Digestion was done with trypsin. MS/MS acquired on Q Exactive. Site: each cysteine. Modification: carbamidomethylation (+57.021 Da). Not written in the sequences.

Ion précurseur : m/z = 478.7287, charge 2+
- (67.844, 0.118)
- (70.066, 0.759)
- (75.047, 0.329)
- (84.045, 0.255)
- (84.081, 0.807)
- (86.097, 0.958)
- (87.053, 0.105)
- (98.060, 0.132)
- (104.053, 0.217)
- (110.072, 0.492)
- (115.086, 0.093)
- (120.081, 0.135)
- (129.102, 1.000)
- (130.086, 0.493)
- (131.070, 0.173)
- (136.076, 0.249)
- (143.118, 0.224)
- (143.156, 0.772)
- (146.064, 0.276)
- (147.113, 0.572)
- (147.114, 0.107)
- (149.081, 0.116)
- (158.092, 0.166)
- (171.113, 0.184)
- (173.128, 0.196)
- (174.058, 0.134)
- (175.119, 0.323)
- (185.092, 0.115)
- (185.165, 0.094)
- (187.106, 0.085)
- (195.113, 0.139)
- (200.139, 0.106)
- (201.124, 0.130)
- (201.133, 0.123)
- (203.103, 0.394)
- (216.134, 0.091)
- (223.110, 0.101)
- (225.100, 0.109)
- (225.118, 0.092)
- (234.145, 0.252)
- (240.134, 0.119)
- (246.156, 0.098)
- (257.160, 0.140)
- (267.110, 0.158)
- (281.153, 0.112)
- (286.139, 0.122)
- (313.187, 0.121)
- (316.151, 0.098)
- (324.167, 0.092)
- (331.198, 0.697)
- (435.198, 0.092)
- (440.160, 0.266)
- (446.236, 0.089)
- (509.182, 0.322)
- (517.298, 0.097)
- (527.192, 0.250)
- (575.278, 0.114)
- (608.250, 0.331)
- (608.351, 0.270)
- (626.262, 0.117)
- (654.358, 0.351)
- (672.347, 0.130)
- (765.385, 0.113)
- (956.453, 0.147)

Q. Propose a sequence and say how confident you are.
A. (ac)-MEHSVPSK - secure

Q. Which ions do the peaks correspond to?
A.
mz,ion
70.07,imm. P
84.05,imm. E-H2O
84.08,imm. K-NH3
104.05,imm. M
110.07,imm. H
129.10,y1-H2O
130.09,y1-NH3
146.06,a1
147.11,y1
174.06,b1
216.13,y2-H2O
234.15,y2
313.19,y3-H2O
324.17,int HSV
331.20,y3
440.16,b3
509.18,b4-H2O
517.30,y5
527.19,b4
608.25,b5-H2O
626.26,b5
654.36,y6
765.39,y7-H2O
956.45,precursor

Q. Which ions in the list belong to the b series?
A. b1, b3, b4 and b5.